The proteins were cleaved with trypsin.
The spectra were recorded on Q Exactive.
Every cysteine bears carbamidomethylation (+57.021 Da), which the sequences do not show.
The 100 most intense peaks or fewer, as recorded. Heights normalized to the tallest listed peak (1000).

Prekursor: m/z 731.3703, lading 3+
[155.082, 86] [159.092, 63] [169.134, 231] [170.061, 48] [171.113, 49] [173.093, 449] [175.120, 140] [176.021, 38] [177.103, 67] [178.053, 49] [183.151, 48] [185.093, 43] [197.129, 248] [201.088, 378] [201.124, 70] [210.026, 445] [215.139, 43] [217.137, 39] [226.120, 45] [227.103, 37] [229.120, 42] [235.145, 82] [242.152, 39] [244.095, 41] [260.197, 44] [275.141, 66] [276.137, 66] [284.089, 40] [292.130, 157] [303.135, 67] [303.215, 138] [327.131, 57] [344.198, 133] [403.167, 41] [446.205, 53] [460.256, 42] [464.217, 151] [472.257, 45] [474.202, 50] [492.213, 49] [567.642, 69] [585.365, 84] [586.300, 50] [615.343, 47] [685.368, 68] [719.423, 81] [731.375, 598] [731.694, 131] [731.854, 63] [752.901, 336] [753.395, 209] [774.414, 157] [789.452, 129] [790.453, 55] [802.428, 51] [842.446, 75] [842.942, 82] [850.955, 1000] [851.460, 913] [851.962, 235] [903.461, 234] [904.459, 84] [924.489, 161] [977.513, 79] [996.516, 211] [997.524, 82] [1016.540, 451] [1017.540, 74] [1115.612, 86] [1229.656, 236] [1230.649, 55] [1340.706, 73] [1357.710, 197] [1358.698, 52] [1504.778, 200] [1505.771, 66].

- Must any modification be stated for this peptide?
  No.

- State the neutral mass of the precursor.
  By the relation M = (m/z − 1.00728) × 3, M is 2191.089 Da.

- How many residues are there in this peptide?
  Residues: 19.

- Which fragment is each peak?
  303.215 [y2 +RK] | 774.414 [y6] | 903.461 [y7 +E] | 1016.540 [y8 +L] | 1115.612 [y9 +V] | 1229.656 [y10 +N] | 1357.710 [y11 +Q] | 1504.778 [y12 +F] | 752.901 [y12++] | 802.428 [y13++ +V] | 850.955 [y14++ +P] | 924.489 [y15++ +F] | 996.516 [y17++ +SG] | 201.088 [b2 +AE] | 492.213 [b5 +SGF] | 842.446 [y14-NH3++] | 327.131 [b4-H2O] | 474.202 [b5-H2O] | 173.093 [a2] | 464.217 [a5] | 731.375 [prec+++] | 169.134 [internal-PV-CO] | 197.129 [internal-PV] | 244.095 [internal-EN] | 276.137 [internal-FQ] | 292.130 [internal-SGF] | 344.198 [internal-FPV] | 472.257 [internal-PVFQ] | 586.300 [internal-PVFQN] | 685.368 [internal-PVFQNV] | 842.942 [y14-NH3++ isotope] | 851.460 [y14++ isotope] | 851.962 [y14++ 2nd isotope] | 904.459 [y7 isotope] | 1017.540 [y8 isotope] | 1230.649 [y10 isotope] | 1505.771 [y12 isotope]

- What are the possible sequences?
  1) AESGFPVFQNVLELENDRK [99%]